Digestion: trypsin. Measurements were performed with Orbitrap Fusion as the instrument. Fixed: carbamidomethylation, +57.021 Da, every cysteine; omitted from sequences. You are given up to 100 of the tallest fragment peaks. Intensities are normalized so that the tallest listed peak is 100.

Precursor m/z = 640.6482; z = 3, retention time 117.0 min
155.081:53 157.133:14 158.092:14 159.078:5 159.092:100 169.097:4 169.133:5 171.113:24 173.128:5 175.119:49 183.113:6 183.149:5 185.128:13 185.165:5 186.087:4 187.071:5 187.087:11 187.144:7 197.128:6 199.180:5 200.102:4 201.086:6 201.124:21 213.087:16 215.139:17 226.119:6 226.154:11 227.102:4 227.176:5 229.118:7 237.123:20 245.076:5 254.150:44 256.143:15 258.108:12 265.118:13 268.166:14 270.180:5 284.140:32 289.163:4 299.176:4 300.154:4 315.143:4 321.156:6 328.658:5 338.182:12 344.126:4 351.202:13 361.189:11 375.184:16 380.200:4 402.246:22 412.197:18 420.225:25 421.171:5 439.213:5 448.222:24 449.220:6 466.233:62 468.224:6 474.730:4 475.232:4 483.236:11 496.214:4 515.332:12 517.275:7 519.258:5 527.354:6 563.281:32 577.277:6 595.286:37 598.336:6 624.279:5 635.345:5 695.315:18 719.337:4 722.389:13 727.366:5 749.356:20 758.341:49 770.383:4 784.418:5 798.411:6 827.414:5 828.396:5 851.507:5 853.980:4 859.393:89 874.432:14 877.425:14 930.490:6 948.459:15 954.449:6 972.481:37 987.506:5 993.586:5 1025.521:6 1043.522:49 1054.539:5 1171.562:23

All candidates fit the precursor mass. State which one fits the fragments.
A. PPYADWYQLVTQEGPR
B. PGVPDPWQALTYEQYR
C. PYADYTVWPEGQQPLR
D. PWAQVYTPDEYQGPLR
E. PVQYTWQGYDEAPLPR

Selected: B, PGVPDPWQALTYEQYR.

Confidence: very strong, 99%
Fragment matches:
mz,ion
175.12,y1 +R
338.18,y2 +Y
595.29,y4 +EQ
758.34,y5 +Y
859.39,y6 +T
972.48,y7 +L
1043.52,y8 +A
1171.56,y9 +Q
155.08,b2 +PG
254.15,b3 +V
351.20,b4 +P
466.23,b5 +D
563.28,b6 +P
749.36,b7 +W
877.43,b8 +Q
948.46,b9 +A
158.09,y1-NH3
321.16,y2-NH3
449.22,y3-NH3
577.28,y4-H2O
1025.52,y8-H2O
719.34,y11-NH3^2
874.43,y14-H2O^2
448.22,b5-H2O
226.15,a3
157.13,int AL-CO
169.13,int VP-CO
185.13,int AL
187.14,int LT-CO
197.13,int VP
200.10,int QA
213.09,int PD
215.14,int LT
237.12,int TY-CO
256.14,int PW-CO
258.11,int EQ
265.12,int TY
284.14,int PW
315.14,int WQ
412.20,int PWQ
421.17,int YEQ
483.24,int PWQA
624.28,int PDPWQ
695.32,int PDPWQA
159.09,W immonium